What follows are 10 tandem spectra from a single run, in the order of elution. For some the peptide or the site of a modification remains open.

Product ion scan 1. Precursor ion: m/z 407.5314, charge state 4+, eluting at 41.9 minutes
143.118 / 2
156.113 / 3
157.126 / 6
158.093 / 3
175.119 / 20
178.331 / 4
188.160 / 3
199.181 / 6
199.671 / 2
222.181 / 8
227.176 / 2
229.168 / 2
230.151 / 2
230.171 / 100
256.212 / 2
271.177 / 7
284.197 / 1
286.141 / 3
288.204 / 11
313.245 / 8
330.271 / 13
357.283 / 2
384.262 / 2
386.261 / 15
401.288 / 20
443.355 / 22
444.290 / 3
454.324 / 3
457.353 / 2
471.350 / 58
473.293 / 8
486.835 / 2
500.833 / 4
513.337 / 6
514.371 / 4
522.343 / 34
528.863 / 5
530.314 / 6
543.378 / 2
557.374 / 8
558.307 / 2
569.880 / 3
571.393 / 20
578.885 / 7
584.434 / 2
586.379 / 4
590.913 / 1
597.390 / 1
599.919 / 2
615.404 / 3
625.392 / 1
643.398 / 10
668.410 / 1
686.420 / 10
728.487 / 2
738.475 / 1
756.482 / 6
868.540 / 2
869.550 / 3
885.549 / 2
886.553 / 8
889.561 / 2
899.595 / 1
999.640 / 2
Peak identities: 175.119 (y(1) +R) | 288.204 (y(2) +I) | 401.288 (y(3) +I) | 514.371 (y(4) +L) | 571.393 (y(5) +G) | 686.420 (y(6) +D) | 522.343 (y(7)++ +K[TMT6plex]) | 578.885 (y(8)++ +I) | 386.261 (y(8)+++) | 471.350 (b(2) +K[TMT6plex]L) | 584.434 (b(3) +I) | 528.863 (b(5)++ +K[TMT6plex]D) | 557.374 (b(6)++ +G) | 158.093 (y(1)-NH3) | 271.177 (y(2)-NH3) | 384.262 (y(3)-NH3) | 668.410 (y(6)-H2O) | 513.337 (y(7)-H2O++) | 569.880 (y(8)-H2O++) | 454.324 (b(2)-NH3) | 227.176 (b(2)-H2O++) | 330.271 (a(1)) | 443.355 (a(2)) | 284.197 (internal-GLI) | 286.141 (internal-DGL) | 473.293 (internal-K[TMT6plex]D) | 530.314 (internal-K[TMT6plex]DG) | 586.379 (internal-IK[TMT6plex]D) | 643.398 (internal-IK[TMT6plex]DG) | 230.171 (cleaved tag)
Peptide matches: {"K[TMT6plex]LIK[TMT6plex]DGLIIR": "probable, 95%"}
Calculated monoisotopic mass: 1626.0962 Da | Error: +0.2 ppm

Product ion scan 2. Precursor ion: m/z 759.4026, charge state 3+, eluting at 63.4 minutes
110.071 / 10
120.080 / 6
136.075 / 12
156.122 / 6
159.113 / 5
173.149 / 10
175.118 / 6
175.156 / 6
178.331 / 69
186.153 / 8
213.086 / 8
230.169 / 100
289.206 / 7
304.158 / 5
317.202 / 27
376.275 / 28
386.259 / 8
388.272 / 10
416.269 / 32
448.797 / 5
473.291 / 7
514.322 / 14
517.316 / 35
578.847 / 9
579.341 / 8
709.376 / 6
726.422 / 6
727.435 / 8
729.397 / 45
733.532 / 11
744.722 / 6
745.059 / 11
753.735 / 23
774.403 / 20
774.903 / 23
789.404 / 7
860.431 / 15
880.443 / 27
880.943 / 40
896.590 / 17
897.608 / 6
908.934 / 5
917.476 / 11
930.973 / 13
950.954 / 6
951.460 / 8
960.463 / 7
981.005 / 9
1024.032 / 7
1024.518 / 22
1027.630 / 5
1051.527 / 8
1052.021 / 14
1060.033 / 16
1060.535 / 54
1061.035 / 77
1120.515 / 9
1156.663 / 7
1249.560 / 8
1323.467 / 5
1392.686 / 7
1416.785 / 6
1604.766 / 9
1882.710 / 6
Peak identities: 376.275 (y(1) +K[TMT6plex]) | 733.532 (y(2) +K[TMT6plex]) | 896.590 (y(3) +Y) | 448.797 (y(3)++) | 1027.630 (y(4) +M) | 514.322 (y(4)++) | 1156.663 (y(5) +E) | 578.847 (y(5)++) | 774.403 (y(8)++ +MME) | 880.443 (y(10)++ +PD) | 930.973 (y(11)++ +T) | 317.202 (b(1) +[TMT6plex]-S) | 416.269 (b(2) +V) | 517.316 (b(3) +T) | 729.397 (b(5) +PD) | 860.431 (b(6) +M) | 1120.515 (b(8) +ME) | 1249.560 (b(9) +E) | 950.954 (b(12)++ +MYK[TMT6plex]) | 289.206 (a(1)) | 388.272 (a(2)) | 753.735 (parent-NH3+++) | 136.075 (imm(Y)) | 230.169 (cleaved tag) | 774.903 (y(8)++ isotope) | 880.943 (y(10)++ isotope) | 951.460 (b(12)++ isotope)
Peptide matches: {"[TMT6plex]-SVTPDMMEEMYK[TMT6plex]K[TMT6plex]": "confident, 99%"}
Calculated monoisotopic mass: 2275.1871 Da | Error: -0.5 ppm

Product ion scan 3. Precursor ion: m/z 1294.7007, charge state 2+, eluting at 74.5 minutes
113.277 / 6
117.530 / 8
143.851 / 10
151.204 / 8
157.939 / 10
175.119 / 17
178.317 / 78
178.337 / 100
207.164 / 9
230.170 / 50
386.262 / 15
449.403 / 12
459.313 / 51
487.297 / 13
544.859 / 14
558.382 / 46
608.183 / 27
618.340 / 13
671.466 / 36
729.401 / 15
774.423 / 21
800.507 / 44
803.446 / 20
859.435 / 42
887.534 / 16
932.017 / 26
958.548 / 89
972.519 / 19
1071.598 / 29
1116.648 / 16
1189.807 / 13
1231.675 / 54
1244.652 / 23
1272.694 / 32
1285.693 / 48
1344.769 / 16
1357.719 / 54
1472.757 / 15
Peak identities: 175.119 (y(1) +R) | 487.297 (y(4) +ALQ) | 618.340 (y(5) +M) | 774.423 (y(7) +GV) | 958.548 (y(9) +LA) | 1244.652 (y(12) +GND) | 1357.719 (y(13) +L) | 1472.757 (y(14) +D) | 459.313 (b(2) +TK[TMT6plex]) | 558.382 (b(3) +V) | 671.466 (b(4) +I) | 800.507 (b(5) +E) | 887.534 (b(6) +S) | 1116.648 (b(8) +TQ) | 1231.675 (b(9) +D) | 1344.769 (b(10) +L) | 1285.693 (parent-H2O++) | 230.170 (cleaved tag)
Peptide matches: {"TK[TMT6plex]VIESTQDLGNDLAGVMALQR": "confident, 99%"}
Calculated monoisotopic mass: 2587.3842 Da | Error: +1.0 ppm

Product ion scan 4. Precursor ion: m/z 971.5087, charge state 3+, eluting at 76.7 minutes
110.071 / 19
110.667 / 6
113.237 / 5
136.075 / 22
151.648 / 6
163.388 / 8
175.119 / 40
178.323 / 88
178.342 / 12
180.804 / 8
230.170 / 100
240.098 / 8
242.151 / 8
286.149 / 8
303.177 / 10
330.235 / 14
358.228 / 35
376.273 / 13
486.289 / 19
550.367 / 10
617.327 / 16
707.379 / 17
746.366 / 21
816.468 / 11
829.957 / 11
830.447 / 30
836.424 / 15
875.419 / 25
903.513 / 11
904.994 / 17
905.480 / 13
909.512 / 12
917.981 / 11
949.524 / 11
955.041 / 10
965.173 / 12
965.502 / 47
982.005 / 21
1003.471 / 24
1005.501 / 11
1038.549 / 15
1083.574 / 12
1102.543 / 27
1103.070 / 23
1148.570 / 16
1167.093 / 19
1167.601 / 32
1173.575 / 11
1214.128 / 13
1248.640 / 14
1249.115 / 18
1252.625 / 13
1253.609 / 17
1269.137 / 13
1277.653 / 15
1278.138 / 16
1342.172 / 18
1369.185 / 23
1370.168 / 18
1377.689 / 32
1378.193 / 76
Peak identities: 175.119 (y(1) +R) | 303.177 (y(2) +Q) | 707.379 (y(5) +QYL) | 836.424 (y(6) +E) | 949.524 (y(7) +L) | 1252.625 (y(10) +SSE) | 904.994 (y(13)++ +AQK[TMT6plex]) | 358.228 (b(1) +[TMT6plex]-Q) | 486.289 (b(2) +Q) | 617.327 (b(3) +M) | 746.366 (b(4) +E) | 875.419 (b(5) +E) | 1003.471 (b(6) +Q) | 1102.543 (b(7) +V) | 1173.575 (b(8) +A) | 829.957 (b(10)++ +QK[TMT6plex]) | 286.149 (y(2)-NH3) | 1148.570 (y(9)-NH3) | 330.235 (a(1)) | 965.173 (parent-NH3+++) | 136.075 (imm(Y)) | 230.170 (cleaved tag) | 965.502 (parent-NH3+++ isotope)
Peptide matches: {"[TMT6plex]-QQMEEQVAQK[TMT6plex]SSELEQYLQR via the M+2 peak": "confident, 98%"}
Calculated monoisotopic mass: 2909.4959 Da

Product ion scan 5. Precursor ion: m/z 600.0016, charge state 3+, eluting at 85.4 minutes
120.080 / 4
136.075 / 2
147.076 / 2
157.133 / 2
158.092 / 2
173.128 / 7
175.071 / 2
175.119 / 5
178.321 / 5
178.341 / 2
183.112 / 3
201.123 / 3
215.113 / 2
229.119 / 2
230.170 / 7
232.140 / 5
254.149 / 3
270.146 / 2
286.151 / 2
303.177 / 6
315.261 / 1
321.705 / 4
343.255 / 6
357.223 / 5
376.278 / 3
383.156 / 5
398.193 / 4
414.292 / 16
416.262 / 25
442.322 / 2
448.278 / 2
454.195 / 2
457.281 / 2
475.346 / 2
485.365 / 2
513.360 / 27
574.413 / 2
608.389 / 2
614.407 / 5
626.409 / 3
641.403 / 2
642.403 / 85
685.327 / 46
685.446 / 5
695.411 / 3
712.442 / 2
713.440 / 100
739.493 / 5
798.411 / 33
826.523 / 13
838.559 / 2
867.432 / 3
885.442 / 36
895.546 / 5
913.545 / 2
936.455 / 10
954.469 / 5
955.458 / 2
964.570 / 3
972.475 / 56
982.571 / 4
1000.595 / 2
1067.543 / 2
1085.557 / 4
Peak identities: 175.119 (y(1) +R) | 232.140 (y(2) +G) | 303.177 (y(3) +A) | 416.262 (y(4) +L) | 685.327 (y(7) +DGD[Dehydrated]) | 798.411 (y(8) +L) | 885.442 (y(9) +S) | 972.475 (y(10) +S) | 1085.557 (y(11) +L) | 343.255 (b(1) +[TMT6plex]-L) | 414.292 (b(2) +A) | 513.360 (b(3) +V) | 642.403 (b(4) +E) | 713.440 (b(5) +A) | 826.523 (b(6) +L) | 1000.595 (b(8) +SS) | 158.092 (y(1)-NH3) | 215.113 (y(2)-NH3) | 286.151 (y(3)-NH3) | 867.432 (y(9)-H2O) | 954.469 (y(10)-H2O) | 1067.543 (y(11)-H2O) | 895.546 (b(7)-H2O) | 982.571 (b(8)-H2O) | 315.261 (a(1)) | 485.365 (a(3)) | 614.407 (a(4)) | 685.446 (a(5)) | 147.076 (internal-SS-CO) | 173.128 (internal-LS-CO) | 175.071 (internal-SS) | 183.112 (internal-LS-H2O) | 201.123 (internal-LS) | 229.119 (internal-VE) | 383.156 (internal-LDGD[Dehydrated]) | 230.170 (cleaved tag)
Peptide matches: {"[TMT6plex]-LAVEALSSLDGD[Dehydrated]LAGR": "possible, 45%", "[TMT6plex]-LAVEALSSLD[Dehydrated]GDLAGR": "possible, 45%"}

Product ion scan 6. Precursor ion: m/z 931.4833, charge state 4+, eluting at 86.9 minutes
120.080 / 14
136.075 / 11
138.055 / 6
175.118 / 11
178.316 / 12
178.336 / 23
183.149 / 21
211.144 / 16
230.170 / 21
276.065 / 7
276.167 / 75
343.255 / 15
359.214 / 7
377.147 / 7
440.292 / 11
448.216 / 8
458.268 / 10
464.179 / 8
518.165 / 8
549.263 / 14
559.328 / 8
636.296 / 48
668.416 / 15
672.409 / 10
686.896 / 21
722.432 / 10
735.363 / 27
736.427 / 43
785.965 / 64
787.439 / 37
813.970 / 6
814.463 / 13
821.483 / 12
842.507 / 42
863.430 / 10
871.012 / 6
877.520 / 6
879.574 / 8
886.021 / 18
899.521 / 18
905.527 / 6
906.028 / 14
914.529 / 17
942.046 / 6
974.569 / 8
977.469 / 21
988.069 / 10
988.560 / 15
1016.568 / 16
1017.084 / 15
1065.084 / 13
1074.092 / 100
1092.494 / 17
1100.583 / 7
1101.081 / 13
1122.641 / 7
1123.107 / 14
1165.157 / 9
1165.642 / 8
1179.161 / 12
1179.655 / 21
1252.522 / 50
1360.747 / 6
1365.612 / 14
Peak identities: 175.118 (y(1) +R) | 276.167 (y(2) +T) | 448.216 (y(4) +GD) | 549.263 (y(5) +T) | 636.296 (y(6) +S) | 735.363 (y(7) +V) | 863.430 (y(8) +Q) | 977.469 (y(9) +N) | 1092.494 (y(10) +D) | 1252.522 (y(11) +C[Carbamidomethyl]) | 1365.612 (y(12) +I) | 359.214 (b(1) +[TMT6plex]-E) | 559.328 (b(3) +SL) | 672.409 (b(4) +L) | 787.439 (b(5) +D) | 686.896 (b(9)++) | 736.427 (b(10)++ +V) | 785.965 (b(11)++ +V) | 842.507 (b(12)++ +I) | 886.021 (b(13)++ +S) | 914.529 (b(14)++ +G) | 988.069 (b(15)++ +F) | 1074.092 (b(17)++ +GD) | 1179.161 (b(19)++ +PL) | 905.527 (b(14)-H2O++) | 906.028 (b(14)-NH3++) | 1065.084 (b(17)-H2O++) | 183.149 (internal-PL-CO) | 211.144 (internal-PL) | 276.065 (internal-C[Carbamidomethyl]D) | 377.147 (internal-GFGD) | 518.165 (internal-C[Carbamidomethyl]DNQ) | 120.080 (imm(F)) | 230.170 (cleaved tag) | 1179.655 (b(19)++ isotope)
Peptide matches: {"[TMT6plex]-ESLLDGGNK[TMT6plex]VVISGFGDPLIC[Carbamidomethyl]DNQVSTGDTR via the M+1 peak": "confident, 99%"}
Calculated monoisotopic mass: 3720.9034 Da

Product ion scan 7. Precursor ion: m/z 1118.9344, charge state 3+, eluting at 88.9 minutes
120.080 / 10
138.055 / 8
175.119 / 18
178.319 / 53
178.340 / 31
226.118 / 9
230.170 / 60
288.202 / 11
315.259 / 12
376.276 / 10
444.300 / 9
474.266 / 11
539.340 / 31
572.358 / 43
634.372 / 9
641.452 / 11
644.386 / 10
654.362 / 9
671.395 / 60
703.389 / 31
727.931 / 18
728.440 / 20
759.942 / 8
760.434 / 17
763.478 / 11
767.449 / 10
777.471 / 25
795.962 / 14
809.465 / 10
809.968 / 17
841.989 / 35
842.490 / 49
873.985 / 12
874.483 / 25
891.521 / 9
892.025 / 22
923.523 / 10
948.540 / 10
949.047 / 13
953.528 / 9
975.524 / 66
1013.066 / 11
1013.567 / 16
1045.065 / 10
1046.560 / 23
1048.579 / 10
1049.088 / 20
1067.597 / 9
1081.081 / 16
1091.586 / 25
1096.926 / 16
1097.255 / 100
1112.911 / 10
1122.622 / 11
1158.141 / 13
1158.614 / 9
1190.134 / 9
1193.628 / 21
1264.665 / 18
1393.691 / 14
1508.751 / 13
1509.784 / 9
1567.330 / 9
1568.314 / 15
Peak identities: 175.119 (y(1) +R) | 474.266 (y(4) +AVE) | 975.524 (y(8)) | 1046.560 (y(9) +A) | 1193.628 (y(10) +F) | 1264.665 (y(11) +A) | 572.358 (b(7)++) | 703.389 (b(9)++ +M[Oxidation]D) | 809.465 (b(11)++ +LV) | 873.985 (b(12)++ +E) | 923.523 (b(13)++ +V) | 1045.065 (b(15)++ +NE) | 1096.926 (parent-CH4SO+++) | 120.080 (imm(F)) | 230.170 (cleaved tag) | 809.968 (b(11)++ isotope) | 874.483 (b(12)++ isotope) | 1097.255 (parent-CH4SO+++ isotope)
Peptide matches: {"[TMT6plex]-AGLSLK[TMT6plex]DM[Oxidation]DLVEVNEAFAPQYLAVER via the M+2 peak": "probable, 90%", "[TMT6plex]-AGLSLK[TMT6plex]DM[Oxidation]DLVEVN[Deamidated]EAFAPQYLAVER via the M+1 peak": "unlikely, 10%"}
Calculated monoisotopic mass: 3351.7790 Da

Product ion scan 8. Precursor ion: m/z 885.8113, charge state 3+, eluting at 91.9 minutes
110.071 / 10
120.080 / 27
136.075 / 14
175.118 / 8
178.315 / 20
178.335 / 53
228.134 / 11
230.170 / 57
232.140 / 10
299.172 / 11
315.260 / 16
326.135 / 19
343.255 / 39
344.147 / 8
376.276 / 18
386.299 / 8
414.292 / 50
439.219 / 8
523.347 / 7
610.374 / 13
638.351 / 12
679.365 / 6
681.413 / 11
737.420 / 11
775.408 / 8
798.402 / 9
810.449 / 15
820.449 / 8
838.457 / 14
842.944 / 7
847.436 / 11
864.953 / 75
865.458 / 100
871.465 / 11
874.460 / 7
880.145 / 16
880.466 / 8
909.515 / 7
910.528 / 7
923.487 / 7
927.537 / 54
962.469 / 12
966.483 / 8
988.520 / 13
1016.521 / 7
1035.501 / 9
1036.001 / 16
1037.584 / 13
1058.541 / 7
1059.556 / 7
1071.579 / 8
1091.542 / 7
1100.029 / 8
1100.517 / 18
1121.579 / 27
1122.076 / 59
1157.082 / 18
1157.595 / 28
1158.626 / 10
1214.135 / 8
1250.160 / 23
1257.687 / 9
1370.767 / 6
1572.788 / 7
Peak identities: 376.276 (y(1) +K[TMT6plex]) | 523.347 (y(2) +F) | 610.374 (y(3) +S) | 681.413 (y(4) +A) | 810.449 (y(5) +E) | 909.515 (y(6) +V) | 1037.584 (y(8) +GA) | 864.953 (y(15)++) | 1016.521 (y(18)++ +TSD) | 1121.579 (y(20)++ +PI) | 1157.082 (y(21)++ +A) | 343.255 (b(1) +[TMT6plex]-L) | 414.292 (b(2) +A) | 927.537 (b(7)) | 315.260 (a(1)) | 386.299 (a(2)) | 880.145 (parent-NH3+++) | 228.134 (internal-AVG) | 299.172 (internal-AVGA) | 120.080 (imm(F)) | 230.170 (cleaved tag) | 865.458 (y(15)++ isotope) | 1122.076 (y(20)++ isotope)
Peptide matches: {"[TMT6plex]-LAPITSDPTEATAVGAVEASFK[TMT6plex] + a sodium ion in place of a proton (+21.982 Da) (site open)": "probable, 90%"}

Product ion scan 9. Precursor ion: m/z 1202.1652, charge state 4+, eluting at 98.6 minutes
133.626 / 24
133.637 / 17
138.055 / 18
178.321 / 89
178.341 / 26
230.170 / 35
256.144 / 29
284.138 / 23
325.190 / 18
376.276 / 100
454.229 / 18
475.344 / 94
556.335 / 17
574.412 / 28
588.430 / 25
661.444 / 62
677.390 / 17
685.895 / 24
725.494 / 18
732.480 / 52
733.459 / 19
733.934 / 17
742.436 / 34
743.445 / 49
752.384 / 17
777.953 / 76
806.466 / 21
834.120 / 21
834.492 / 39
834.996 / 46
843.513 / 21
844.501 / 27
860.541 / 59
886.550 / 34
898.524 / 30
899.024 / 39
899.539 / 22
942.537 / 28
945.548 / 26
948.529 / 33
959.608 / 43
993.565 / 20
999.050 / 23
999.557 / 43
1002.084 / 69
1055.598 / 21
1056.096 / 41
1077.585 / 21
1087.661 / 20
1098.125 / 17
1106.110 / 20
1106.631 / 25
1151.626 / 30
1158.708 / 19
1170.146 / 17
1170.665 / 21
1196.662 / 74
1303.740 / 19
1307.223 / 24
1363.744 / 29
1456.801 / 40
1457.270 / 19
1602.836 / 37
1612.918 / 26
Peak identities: 376.276 (y(1) +K[TMT6plex]) | 475.344 (y(2) +V) | 574.412 (y(3) +V) | 661.444 (y(4) +S) | 732.480 (y(5) +A) | 860.541 (y(6) +Q) | 959.608 (y(7) +V) | 1087.661 (y(8) +Q) | 1158.708 (y(9) +A) | 806.466 (y(13)++) | 886.550 (b(5)) | 556.335 (b(7)++ +PQ) | 685.895 (b(10)++ +AST) | 742.436 (b(11)++ +L) | 777.953 (b(12)++ +A) | 834.492 (b(13)++ +L) | 898.524 (b(14)++ +Q) | 999.050 (b(16)++ +SN) | 1055.598 (b(17)++ +I) | 1106.110 (b(18)++ +T) | 1170.146 (b(19)++ +Q) | 843.513 (y(6)-NH3) | 677.390 (b(10)-NH3++) | 256.144 (internal-PW-CO) | 284.138 (internal-PW) | 454.229 (internal-PLNE) | 230.170 (cleaved tag) | 834.996 (b(13)++ isotope) | 899.024 (b(14)++ isotope) | 999.557 (b(16)++ isotope) | 1056.096 (b(17)++ isotope)
Peptide matches: {"[TMT6plex]-K[TMT6plex]GAGNPQASTLALQSNITQC[Carbamidomethyl]LLGQPWPLNEAQVQASVVK[TMT6plex] via the M+1 peak": "possible, 45%", "[TMT6plex]-K[TMT6plex]GAGNPQASTLALQSN[Deamidated]ITQC[Carbamidomethyl]LLGQPWPLNEAQVQASVVK[TMT6plex]": "unlikely, 25%", "[TMT6plex]-K[TMT6plex]GAGNPQASTLALQ[Deamidated]SNITQC[Carbamidomethyl]LLGQPWPLNEAQVQASVVK[TMT6plex]": "unlikely, 25%"}

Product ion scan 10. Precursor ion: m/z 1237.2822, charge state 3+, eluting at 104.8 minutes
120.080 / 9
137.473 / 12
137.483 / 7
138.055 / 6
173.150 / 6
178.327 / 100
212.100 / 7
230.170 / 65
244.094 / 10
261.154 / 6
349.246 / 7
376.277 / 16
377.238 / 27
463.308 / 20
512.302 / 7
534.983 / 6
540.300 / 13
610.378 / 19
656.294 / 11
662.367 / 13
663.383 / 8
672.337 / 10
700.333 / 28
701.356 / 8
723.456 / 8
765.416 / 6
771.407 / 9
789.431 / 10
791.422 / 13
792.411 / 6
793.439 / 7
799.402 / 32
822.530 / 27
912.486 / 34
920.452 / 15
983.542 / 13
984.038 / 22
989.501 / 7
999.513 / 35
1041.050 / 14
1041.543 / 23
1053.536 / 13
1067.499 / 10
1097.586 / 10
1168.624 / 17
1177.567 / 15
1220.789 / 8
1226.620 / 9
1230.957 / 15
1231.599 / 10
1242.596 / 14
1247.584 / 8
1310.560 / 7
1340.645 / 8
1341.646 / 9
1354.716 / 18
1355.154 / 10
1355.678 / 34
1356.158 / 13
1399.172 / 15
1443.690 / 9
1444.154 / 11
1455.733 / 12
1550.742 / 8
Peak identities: 376.277 (y(1) +K[TMT6plex]) | 463.308 (y(2) +S) | 610.378 (y(3) +F) | 723.456 (y(4) +L) | 822.530 (y(5) +V) | 1097.586 (y(7) +C[Carbamidomethyl]D) | 1168.624 (y(8) +A) | 1354.716 (y(10) +SV) | 983.542 (y(15)++) | 1041.050 (y(16)++ +D) | 1355.154 (y(22)++) | 377.238 (b(1) +[TMT6plex]-F) | 540.300 (b(2) +Y) | 700.333 (b(3) +C[Carbamidomethyl]) | 799.402 (b(4) +V) | 912.486 (b(5) +L) | 999.513 (b(6) +S) | 1177.567 (b(18)++) | 349.246 (a(1)) | 512.302 (a(2)) | 672.337 (a(3)) | 771.407 (a(4)) | 120.080 (imm(F)) | 230.170 (cleaved tag) | 984.038 (y(15)++ isotope) | 1041.543 (y(16)++ isotope)
Peptide matches: {"[TMT6plex]-FYC[Carbamidomethyl]VLSPEASEDDLNRLDSVAC[Carbamidomethyl]DVLFSK[TMT6plex] via the M+2 peak": "likely, 70%", "[TMT6plex]-FYC[Carbamidomethyl]VLSPEASEDDLN[Deamidated]RLDSVAC[Carbamidomethyl]DVLFSK[TMT6plex] via the M+1 peak": "unlikely, 30%"}

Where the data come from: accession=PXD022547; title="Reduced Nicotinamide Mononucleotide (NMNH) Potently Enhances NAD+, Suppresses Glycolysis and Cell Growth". Sample organism: Homo sapiens. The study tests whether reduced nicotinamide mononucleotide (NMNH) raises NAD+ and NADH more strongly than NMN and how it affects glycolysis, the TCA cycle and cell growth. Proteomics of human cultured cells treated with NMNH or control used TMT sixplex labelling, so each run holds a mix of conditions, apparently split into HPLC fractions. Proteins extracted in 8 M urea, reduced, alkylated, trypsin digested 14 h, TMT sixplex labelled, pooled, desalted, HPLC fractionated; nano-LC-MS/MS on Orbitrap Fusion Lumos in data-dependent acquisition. Experimental condition: material: cultured cells. Protein digestion was performed with trypsin. Instrument: Orbitrap Fusion Lumos; fragmentation: HCD.